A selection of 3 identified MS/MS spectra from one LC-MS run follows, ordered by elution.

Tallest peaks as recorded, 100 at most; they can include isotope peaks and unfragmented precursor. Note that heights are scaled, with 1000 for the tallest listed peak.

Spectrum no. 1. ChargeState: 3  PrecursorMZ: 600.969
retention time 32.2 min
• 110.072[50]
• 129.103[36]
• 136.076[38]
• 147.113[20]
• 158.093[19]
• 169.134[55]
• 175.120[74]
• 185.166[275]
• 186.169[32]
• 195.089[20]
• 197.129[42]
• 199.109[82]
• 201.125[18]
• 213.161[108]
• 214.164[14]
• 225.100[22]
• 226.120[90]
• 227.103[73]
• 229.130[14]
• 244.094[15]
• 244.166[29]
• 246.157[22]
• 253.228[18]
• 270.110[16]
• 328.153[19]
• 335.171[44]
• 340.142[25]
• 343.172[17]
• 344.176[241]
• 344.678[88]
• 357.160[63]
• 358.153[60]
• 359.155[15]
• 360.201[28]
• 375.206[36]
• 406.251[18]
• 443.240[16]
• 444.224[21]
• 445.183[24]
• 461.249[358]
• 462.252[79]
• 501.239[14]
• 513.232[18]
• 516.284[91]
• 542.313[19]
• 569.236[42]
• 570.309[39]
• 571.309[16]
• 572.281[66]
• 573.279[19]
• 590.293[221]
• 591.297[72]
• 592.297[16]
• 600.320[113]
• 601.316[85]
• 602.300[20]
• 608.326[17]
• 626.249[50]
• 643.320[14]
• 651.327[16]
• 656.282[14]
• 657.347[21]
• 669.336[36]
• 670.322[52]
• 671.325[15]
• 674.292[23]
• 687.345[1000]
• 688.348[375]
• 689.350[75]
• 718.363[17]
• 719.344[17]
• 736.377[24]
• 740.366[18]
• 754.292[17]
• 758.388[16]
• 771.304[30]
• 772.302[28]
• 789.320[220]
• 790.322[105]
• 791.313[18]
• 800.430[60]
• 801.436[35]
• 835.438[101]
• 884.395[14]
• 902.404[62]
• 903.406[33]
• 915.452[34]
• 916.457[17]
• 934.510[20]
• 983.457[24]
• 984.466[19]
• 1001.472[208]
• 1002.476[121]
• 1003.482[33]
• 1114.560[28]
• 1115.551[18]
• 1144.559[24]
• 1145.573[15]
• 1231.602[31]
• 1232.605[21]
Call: VLYGHSTQDLPETNAR (firm, 99%)
Chemical formula: C77H121N23O27 | Cleavages seen: 12 of 15
Explained peaks: 175.120 y1 | 246.157 y2 | 360.201 y3 | 461.249 y4 | 590.293 y5 | 687.345 y6 | 344.176 y6^2+ | 800.430 y7 | 915.452 y8 | 1144.559 y10 | 1231.602 y11 | 213.161 b2 | 570.309 b5 | 657.347 b6 | 758.388 b7 | 1001.472 b9 | 501.239 b9^2+ | 1114.560 b10 | 158.093 y1-NH3 | 229.130 y2-NH3 | 343.172 y3-NH3 | 443.240 y4-H2O | 444.224 y4-NH3 | 572.281 y5-H2O | 669.336 y6-H2O | 670.322 y6-NH3 | 335.171 y6-H2O^2+ | 983.457 b9-H2O | 185.166 a2 | 542.313 a5 | 195.089 int(GH) | 199.109 int(PE-CO) | 225.100 int(HS) | 227.103 int(PE) | 244.094 int(QD) | 328.153 int(PET) | 358.153 int(YGH) | 445.183 int(YGHS) | 513.232 int(PETNA) | 110.072 immonium H | 136.076 immonium Y | 186.169 a2 isotope | 214.164 b2 isotope | 344.678 y6^2+ isotope | 359.155 int(YGH) isotope | 462.252 y4 isotope | 571.309 b5 isotope | 573.279 y5-H2O isotope | 591.297 y5 isotope | 592.297 y5 2nd isotope | 671.325 y6-NH3 isotope | 688.348 y6 isotope | 689.350 y6 2nd isotope | 801.436 y7 isotope | 916.457 y8 isotope | 984.466 b9-H2O isotope | 1002.476 b9 isotope | 1003.482 b9 2nd isotope | 1145.573 y10 isotope | 1232.605 y11 isotope

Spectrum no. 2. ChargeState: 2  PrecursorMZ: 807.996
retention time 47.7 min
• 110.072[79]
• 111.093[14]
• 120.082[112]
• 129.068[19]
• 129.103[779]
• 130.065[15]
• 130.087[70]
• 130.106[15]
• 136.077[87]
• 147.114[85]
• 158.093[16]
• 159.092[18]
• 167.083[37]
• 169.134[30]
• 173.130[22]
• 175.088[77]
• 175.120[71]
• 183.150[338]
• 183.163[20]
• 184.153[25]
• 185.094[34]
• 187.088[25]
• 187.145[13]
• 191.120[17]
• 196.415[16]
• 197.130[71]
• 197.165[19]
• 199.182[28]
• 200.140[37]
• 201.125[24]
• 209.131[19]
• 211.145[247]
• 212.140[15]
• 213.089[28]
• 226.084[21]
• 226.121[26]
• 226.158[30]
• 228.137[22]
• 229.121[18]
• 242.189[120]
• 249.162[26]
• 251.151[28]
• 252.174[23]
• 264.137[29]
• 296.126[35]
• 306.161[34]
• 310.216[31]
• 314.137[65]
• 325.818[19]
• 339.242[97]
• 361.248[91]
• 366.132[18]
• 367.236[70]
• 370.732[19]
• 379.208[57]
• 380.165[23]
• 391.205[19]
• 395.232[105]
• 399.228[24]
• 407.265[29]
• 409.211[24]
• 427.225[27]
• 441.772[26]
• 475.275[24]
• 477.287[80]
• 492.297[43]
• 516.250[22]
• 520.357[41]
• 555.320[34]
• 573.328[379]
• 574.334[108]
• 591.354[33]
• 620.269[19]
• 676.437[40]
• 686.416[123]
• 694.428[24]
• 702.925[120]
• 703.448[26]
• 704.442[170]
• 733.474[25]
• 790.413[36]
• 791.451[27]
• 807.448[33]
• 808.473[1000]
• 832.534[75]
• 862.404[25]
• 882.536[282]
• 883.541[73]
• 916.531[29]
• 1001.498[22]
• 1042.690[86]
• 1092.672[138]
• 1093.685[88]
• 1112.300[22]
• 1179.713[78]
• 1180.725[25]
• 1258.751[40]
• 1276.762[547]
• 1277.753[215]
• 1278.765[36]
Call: PLKPSPLPVIPDTIK (firm, 99%)
Chemical formula: C77H131N17O20 | Cleavages seen: 9 of 14
Explained peaks: 147.114 y1 | 361.248 y3 | 573.328 y5 | 686.416 y6 | 882.536 y8 | 441.772 y8^2+ | 1092.672 y10 | 1179.713 y11 | 1276.762 y12 | 702.925 y13^2+ | 211.145 b2 | 339.242 b3 | 733.474 b7 | 367.236 b7^2+ | 129.103 y1-H2O | 130.087 y1-NH3 | 242.189 y2-H2O | 555.320 y5-H2O | 1258.751 y12-H2O | 694.428 y13-NH3^2+ | 183.150 a2 | 167.083 int(PS-H2O) | 169.134 int(PV-CO) | 185.094 int(PS) | 197.130 int(PV) | 213.089 int(PD) | 226.158 int(KP) | 296.126 int(PDT-H2O) | 310.216 int(LPV) | 314.137 int(PDT) | 395.232 int(PSPL) | 427.225 int(IPDT) | 520.357 int(PLPVI) | 591.354 int(PSPLPV) | 130.106 y1-H2O isotope | 184.153 a2 isotope | 574.334 y5 isotope | 883.541 y8 isotope | 1093.685 y10 isotope | 1180.725 y11 isotope

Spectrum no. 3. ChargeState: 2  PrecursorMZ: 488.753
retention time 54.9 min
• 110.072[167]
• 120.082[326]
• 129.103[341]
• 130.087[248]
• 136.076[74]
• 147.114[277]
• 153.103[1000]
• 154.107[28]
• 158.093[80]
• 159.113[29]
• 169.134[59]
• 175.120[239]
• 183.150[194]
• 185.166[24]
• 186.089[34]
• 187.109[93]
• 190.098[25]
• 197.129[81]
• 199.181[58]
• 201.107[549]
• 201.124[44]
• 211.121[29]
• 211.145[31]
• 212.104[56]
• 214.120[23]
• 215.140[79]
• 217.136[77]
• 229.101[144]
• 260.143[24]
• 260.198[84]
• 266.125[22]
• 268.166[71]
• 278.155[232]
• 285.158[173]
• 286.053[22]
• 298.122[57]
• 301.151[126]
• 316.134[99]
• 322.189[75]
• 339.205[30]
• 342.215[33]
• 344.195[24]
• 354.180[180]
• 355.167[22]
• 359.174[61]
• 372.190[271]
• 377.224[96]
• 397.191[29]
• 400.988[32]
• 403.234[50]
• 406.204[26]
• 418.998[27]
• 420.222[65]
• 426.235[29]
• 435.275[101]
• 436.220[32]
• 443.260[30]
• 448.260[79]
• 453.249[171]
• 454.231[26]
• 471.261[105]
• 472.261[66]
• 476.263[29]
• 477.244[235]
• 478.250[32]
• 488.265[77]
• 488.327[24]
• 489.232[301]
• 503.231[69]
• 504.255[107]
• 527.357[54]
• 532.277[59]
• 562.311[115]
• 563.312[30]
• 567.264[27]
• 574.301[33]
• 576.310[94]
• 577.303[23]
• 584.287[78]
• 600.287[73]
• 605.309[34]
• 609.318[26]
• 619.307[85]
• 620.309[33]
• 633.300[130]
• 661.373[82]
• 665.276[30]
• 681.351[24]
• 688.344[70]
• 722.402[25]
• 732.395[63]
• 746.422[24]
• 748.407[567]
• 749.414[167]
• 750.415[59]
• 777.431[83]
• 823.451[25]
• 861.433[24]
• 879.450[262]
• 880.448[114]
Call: PMSVNAVMK (firm, 99%)
Chemical formula: C41H73N11O12S2 | Cleavages seen: 8 of 8
Explained peaks: 147.114 y1 | 278.155 y2 | 377.224 y3 | 448.260 y4 | 562.311 y5 | 661.373 y6 | 748.407 y7 | 879.450 y8 | 229.101 b2 | 316.134 b3 | 600.287 b6 | 129.103 y1-H2O | 130.087 y1-NH3 | 260.143 y2-H2O | 861.433 y8-H2O | 298.122 b3-H2O | 397.191 b4-H2O | 201.107 a2 | 285.158 int(VNA) | 301.151 int(SVN) | 372.190 int(SVNA) | 563.312 y5 isotope | 749.414 y7 isotope | 750.415 y7 2nd isotope | 880.448 y8 isotope

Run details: The sample analysed here came from Homo sapiens. Fragmentation type: HCD.